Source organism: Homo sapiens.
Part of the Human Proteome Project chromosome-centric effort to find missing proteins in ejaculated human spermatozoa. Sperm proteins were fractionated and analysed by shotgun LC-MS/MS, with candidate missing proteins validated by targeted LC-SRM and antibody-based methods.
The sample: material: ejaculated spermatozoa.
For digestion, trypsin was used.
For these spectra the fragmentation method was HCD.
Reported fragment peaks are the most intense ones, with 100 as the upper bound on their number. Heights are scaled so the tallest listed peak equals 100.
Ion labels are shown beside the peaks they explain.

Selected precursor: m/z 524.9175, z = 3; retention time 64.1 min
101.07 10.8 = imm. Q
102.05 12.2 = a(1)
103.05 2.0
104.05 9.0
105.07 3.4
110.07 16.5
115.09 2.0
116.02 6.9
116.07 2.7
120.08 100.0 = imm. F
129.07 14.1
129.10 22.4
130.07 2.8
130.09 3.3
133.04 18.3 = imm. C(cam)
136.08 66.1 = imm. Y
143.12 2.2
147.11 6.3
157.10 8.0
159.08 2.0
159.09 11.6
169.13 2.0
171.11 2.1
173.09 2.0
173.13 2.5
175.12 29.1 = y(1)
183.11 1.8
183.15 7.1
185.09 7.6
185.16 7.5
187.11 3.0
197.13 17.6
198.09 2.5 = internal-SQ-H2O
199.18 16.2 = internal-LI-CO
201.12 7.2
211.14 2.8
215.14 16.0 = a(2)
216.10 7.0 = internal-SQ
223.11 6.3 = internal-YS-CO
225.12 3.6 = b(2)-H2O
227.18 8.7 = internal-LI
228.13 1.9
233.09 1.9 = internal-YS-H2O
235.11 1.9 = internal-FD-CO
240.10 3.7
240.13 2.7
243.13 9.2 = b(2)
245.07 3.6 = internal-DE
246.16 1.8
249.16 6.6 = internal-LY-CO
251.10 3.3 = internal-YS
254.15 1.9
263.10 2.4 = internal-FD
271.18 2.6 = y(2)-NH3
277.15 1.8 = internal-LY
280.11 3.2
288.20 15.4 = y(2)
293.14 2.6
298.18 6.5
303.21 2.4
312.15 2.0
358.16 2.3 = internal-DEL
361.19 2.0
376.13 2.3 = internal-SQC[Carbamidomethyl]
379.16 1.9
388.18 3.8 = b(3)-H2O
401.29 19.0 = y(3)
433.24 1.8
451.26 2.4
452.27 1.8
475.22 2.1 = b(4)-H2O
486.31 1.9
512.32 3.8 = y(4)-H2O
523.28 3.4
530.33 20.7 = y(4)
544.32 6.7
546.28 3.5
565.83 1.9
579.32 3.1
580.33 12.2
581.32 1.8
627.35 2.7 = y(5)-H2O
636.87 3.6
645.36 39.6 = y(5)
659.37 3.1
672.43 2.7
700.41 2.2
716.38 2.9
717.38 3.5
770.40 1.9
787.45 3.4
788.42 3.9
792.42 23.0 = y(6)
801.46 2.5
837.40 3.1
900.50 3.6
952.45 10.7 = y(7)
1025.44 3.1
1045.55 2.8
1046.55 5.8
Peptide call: ELYSQC[Carbamidomethyl]FDELIR
Chance of being right: 99%
Competing matches: -
Elemental formula: C69H105N17O23S
Theoretical neutral mass: 1571.7290 Da
Error: +1.1 ppm
Backbone bonds with an ion: 8 of 11
Protein match: Axonemal dynein light intermediate polypeptide 1 (DNALI1, O14645)
Location: 126-137
Protein's organism: Homo sapiens
Observed mass: 1571.731 Da